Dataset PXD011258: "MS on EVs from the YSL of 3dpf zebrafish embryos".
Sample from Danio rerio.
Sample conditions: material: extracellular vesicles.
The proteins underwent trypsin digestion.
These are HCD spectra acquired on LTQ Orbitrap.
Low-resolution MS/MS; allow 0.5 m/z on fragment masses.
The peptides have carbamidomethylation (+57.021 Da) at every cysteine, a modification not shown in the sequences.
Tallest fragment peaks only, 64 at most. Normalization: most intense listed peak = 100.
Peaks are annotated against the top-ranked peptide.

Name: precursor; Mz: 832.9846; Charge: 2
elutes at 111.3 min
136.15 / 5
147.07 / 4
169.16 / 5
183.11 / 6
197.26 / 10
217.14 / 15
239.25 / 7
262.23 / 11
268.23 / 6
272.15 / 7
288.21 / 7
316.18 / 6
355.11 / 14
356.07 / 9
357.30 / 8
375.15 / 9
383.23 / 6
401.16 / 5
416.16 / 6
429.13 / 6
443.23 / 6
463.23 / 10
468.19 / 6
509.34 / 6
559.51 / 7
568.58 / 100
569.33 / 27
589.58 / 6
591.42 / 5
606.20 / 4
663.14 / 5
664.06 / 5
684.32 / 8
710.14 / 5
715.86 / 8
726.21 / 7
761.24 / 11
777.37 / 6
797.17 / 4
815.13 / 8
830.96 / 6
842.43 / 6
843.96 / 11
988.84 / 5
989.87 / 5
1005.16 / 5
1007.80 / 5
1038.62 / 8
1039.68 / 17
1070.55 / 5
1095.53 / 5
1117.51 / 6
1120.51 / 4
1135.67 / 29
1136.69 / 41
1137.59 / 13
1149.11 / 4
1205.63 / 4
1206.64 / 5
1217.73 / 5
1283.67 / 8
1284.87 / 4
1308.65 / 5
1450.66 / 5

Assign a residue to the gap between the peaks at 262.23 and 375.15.
A gap of 112.92 fits leucine or isoleucine (L/I), residue mass 113.08.

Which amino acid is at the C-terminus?
Lysine, K.

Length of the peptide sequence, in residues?
16 residues long.

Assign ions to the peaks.
147.07 -> y1; 197.26 -> b2-H2O; 262.23 -> y2; 268.23 -> b3-H2O; 355.11 -> a4; 375.15 -> y3; 383.23 -> b4; 568.58 -> y11^2; 569.33 -> y5-H2O; 684.32 -> y6; 842.43 -> y8; 1038.62 -> y10; 1117.51 -> y11-H2O; 1135.67 -> y11

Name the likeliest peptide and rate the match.
- LTAPFPPVGTPIVLDK: 99%

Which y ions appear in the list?
y1, y2, y3, y6, y8, y10 and y11.

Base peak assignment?
The annotation at m/z 568.58 is y11^2, which stands for the last 11 residues (PPVGTPIVLDK), charge 2+.

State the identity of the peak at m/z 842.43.
The ion at m/z 842.43 is y8, corresponding to the last 8 residues (GTPIVLDK), charge 1+.